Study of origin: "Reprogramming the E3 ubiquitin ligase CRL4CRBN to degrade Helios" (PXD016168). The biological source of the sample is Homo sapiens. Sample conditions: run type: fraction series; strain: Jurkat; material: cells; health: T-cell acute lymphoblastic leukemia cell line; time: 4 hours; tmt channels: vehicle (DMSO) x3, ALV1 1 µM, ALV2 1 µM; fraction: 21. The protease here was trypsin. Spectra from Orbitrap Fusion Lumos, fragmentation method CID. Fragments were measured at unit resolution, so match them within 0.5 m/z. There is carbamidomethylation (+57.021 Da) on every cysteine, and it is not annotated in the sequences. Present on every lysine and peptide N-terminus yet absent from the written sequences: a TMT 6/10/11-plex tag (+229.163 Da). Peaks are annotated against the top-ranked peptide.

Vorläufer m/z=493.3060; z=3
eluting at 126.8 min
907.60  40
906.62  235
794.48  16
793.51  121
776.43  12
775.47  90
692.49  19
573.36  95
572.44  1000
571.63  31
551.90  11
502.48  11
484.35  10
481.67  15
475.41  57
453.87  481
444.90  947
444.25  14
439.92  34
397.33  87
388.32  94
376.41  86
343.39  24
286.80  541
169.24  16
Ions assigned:
376.41 y1 +K
572.44 y3 +PV
286.80 y3^2
343.39 y4^2 +I
692.49 b4
793.51 b5 +T
397.33 b5^2
906.62 b6 +I
453.87 b6^2
775.47 b5-18
444.90 b6-18^2
388.32 a2 or b5-18^2
573.36 y3 13C
776.43 b5-18 13C
794.48 b5 13C
907.60 b6 13C
Suggested sequence: DAIYTIPVK [0.99]
PTMs: only the fixed ones; Molecular formula: C64[13C]8H118N12[15N]2O18; Monoisotopic mass: 1476.8958 Da; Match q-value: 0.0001; Species: Homo sapiens; Precursor neutral mass: 1476.896 Da; Stretches of unproven order: D1-Y4, P7-V8